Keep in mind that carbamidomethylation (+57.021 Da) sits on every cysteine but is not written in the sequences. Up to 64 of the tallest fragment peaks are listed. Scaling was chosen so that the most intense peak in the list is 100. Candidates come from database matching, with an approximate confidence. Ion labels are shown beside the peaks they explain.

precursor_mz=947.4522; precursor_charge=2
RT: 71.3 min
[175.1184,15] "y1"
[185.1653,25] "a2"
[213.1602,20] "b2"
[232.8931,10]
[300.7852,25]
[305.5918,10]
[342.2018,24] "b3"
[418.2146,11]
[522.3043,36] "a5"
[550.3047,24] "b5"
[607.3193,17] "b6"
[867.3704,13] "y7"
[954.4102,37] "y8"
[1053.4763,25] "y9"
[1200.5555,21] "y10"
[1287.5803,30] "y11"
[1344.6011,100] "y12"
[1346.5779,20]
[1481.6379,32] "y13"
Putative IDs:
* LVEAHGSFVSATCTVCR, probability 99%
Mods: only the fixed ones | Monoisotopic mass: 1892.8873 Da | Backbone bonds with an ion: 10 of 16 | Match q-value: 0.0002

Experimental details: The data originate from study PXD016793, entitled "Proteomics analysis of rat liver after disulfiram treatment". Material from Rattus norvegicus was analysed. The sample: strain: Sprague-Dawley; material: liver; treatment: none (standard diet alone); dose: 0 mg/kg body weight; medium: standard diet; time: 12 weeks. Protein digestion was performed with trypsin. Mass spectrometer: Q Exactive. Fragmentation method: HCD.